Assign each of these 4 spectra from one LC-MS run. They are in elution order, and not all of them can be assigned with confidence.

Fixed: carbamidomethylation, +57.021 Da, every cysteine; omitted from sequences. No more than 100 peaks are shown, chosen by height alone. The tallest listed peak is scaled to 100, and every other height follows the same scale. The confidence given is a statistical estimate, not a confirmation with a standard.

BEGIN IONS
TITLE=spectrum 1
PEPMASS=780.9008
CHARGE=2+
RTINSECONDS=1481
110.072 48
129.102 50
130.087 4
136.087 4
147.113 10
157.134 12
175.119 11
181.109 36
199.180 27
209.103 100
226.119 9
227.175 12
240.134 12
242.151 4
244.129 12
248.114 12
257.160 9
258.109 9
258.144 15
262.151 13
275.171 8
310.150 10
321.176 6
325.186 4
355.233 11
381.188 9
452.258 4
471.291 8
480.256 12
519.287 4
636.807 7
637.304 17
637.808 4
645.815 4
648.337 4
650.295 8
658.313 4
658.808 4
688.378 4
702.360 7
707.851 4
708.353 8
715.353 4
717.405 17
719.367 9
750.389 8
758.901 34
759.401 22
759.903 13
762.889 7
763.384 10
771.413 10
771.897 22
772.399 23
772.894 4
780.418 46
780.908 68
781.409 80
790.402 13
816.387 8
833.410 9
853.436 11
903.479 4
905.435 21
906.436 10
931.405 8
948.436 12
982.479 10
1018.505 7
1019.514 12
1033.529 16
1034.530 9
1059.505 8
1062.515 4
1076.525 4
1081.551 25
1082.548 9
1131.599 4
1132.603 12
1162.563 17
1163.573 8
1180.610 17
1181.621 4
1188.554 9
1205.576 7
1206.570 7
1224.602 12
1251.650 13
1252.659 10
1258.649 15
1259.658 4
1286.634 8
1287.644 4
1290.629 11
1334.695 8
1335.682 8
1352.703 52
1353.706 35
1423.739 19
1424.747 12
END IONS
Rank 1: HATAVVEGTTTPVQK, carrying a sodium ion in place of a proton (+21.982 Da) at an undetermined site, 90%
Ion assignments: 147.113: y1, 275.171: y2, 471.291: y4, 982.479: y9, 1081.551: y10, 1180.610: y11, 1251.650: y12, 1352.703: y13, 1423.739: y14, 209.103: b2, 310.150: b3, 381.188: b4, 480.256: b5, 1286.634: b13, 707.851: b14++, 129.102: y1-H2O, 130.087: y1-NH3, 257.160: y2-H2O, 258.144: y2-NH3, 1334.695: y13-H2O, 1335.682: y13-NH3, 181.109: a2, 452.258: a5, 771.897: parent-H2O++, 780.908: parent++, 226.119: int. ATA-H2O, 244.129: int. ATA, 325.186: int. PVQ, 110.072: immonium H, 772.399: parent-H2O++ 13C, 772.894: parent-H2O++ 13C2, 781.409: parent++ 13C, 1082.548: y10 13C, 1181.621: y11 13C, 1252.659: y12 13C, 1287.644: b13 13C, 1353.706: y13 13C, 1424.747: y14 13C

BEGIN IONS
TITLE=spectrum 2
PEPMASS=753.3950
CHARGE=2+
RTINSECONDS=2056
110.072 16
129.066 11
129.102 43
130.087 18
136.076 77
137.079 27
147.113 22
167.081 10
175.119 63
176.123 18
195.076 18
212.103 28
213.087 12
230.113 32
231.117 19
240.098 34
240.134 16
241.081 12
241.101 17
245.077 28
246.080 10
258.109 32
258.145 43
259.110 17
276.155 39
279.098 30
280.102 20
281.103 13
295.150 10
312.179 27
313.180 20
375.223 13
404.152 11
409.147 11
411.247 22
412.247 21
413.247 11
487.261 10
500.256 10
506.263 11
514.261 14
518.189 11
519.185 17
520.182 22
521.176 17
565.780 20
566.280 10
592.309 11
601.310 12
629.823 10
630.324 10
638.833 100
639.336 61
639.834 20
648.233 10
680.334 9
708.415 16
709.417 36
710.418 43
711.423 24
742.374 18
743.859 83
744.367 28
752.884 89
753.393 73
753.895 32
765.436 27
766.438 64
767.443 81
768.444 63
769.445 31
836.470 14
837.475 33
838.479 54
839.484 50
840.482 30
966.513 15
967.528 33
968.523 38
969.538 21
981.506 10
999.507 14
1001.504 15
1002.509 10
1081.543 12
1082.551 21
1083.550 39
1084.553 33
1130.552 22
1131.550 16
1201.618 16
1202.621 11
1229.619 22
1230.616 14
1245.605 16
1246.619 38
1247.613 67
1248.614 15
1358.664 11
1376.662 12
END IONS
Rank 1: LDLREDKEMVEK at M+1, 90%
Ion assignments: 147.113: y1, 276.155: y2, 375.223: y3, 506.263: y4, 638.833: y10++, 742.374: b6, 999.507: b8, 500.256: b8++, 1130.552: b9, 565.780: b9++, 1229.619: b10, 1358.664: b11, 129.102: y1-H2O, 130.087: y1-NH3, 258.145: y2-H2O, 629.823: y10-H2O++, 630.324: y10-NH3++, 981.506: b8-H2O, 1201.618: a10, 752.884: parent++, 514.261: int. DLRE, 566.280: b9++ 13C, 639.336: y10++ 13C, 639.834: y10++ 13C2, 1131.550: b9 13C, 1202.621: a10 13C, 1230.616: b10 13C

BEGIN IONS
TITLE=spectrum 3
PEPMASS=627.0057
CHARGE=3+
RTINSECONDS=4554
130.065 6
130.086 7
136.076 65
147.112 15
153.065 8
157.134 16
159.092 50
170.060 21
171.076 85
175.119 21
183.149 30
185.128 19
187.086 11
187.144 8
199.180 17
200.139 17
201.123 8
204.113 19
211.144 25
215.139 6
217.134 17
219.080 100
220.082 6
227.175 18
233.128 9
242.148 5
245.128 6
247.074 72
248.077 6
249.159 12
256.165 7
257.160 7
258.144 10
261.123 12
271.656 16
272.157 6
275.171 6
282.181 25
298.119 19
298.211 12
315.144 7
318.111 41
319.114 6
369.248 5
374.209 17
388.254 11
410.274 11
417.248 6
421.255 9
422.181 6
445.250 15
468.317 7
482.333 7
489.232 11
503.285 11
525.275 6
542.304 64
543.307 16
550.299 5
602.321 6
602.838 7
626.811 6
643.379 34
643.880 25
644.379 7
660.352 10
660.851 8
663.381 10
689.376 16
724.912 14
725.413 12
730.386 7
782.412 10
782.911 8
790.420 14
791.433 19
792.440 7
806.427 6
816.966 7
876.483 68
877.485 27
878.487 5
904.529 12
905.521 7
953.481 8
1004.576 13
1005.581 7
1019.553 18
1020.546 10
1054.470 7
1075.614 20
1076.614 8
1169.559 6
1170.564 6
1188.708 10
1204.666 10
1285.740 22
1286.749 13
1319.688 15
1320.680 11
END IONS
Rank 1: LLAIAVQ(+0.98)TDYTFPAAQR, 45%; else LLAIAVQTDYTFPAAQR at M+1, 40%
A deamidated peptide is hard to tell from a heavier isotope of the unmodified one.
Ion assignments under the best match: 175.119: y1, 374.209: y3, 445.250: y4, 542.304: y5, 271.656: y5++, 689.376: y6, 790.420: y7, 953.481: y8, 1169.559: y10, 227.175: b2, 298.211: b3, 482.333: b5, 525.275: y5-NH3, 1319.688: b12-H2O, 199.180: a2, 256.165: int. AIA, 369.248: int. LAIA, 136.076: immonium Y, 272.157: y5++ 13C, 543.307: y5 13C, 1170.564: y10 13C, 1320.680: b12-H2O 13C

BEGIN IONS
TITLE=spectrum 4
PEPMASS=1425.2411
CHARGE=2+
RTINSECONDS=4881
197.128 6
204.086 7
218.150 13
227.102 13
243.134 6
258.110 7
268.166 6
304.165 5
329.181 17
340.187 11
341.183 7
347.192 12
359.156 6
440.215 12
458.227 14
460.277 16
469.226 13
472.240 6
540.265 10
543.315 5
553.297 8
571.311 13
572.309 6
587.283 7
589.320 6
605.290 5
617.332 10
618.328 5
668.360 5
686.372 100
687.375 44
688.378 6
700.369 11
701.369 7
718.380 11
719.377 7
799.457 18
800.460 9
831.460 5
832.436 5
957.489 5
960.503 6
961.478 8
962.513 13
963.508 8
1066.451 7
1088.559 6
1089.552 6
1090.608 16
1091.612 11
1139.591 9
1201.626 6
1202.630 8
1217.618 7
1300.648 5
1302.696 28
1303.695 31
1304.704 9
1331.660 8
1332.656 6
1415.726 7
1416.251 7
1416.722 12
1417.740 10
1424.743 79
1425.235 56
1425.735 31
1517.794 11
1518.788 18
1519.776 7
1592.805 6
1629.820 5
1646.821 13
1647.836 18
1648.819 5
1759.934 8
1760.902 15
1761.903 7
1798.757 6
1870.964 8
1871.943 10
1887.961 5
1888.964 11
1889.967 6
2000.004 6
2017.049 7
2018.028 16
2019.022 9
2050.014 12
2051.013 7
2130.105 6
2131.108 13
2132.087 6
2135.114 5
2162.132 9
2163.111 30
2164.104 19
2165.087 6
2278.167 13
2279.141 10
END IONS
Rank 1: ITAEGVFLEQ(+0.98)LETNPDKYLPEIEAK at M+1, 65%; else ITAEGVFLEQLETNPDKYLPEIEAK at M+2, 15%; else ITAEGVFLEQLETN(+0.98)PDKYLPEIEAK at M+1, 10%
A deamidated peptide is hard to tell from a heavier isotope of the unmodified one.
Ion assignments under the best match: 218.150: y2, 347.192: y3, 460.277: y4, 589.320: y5, 686.372: y6, 799.457: y7, 962.513: y8, 1090.608: y9, 1302.696: y11, 1416.722: y12, 1517.794: y13, 1646.821: y14, 1759.934: y15, 1888.964: y16, 2018.028: y17, 2131.108: y18, 2278.167: y19, 1139.591: y19++, 1217.618: y21++, 472.240: b5, 571.311: b6, 718.380: b7, 831.460: b8, 960.503: b9, 1089.552: b10, 1202.630: b11, 1331.660: b12, 2050.014: b18, 2163.111: b19, 329.181: y3-H2O, 668.360: y6-H2O, 1629.820: y14-NH3, 1870.964: y16-H2O, 1871.943: y16-NH3, 2000.004: y17-H2O, 197.128: b2-H2O, 268.166: b3-H2O, 553.297: b6-H2O, 700.369: b7-H2O, 543.315: a6, 1415.726: parent-H2O++, 227.102: int. PE, 243.134: int. LE, 258.110: int. AEG, 304.165: int. GVF, 340.187: int. LPE, 341.183: int. PDK, 359.156: int. TAEG, 458.227: int. LETN, 540.265: int. PEIEA, 617.332: int. PDKYL, 572.309: b6 13C, 687.375: y6 13C, 688.378: y6 13C2, 701.369: b7-H2O 13C, 719.377: b7 13C, 800.460: y7 13C, 963.508: y8 13C, 1091.612: y9 13C, 1303.695: y11 13C, 1304.704: y11 13C2, 1332.656: b12 13C, 1518.788: y13 13C, 1647.836: y14 13C, 1889.967: y16 13C, 2019.022: y17 13C, 2051.013: b18 13C, 2164.104: b19 13C

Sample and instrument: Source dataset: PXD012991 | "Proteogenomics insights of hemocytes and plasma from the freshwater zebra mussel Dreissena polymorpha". The sample was taken from Dreissena polymorpha. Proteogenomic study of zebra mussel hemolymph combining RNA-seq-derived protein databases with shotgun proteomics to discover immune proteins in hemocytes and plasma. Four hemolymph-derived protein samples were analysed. Proteolytic enzyme: trypsin. The experiment used Q Exactive as its mass spectrometer.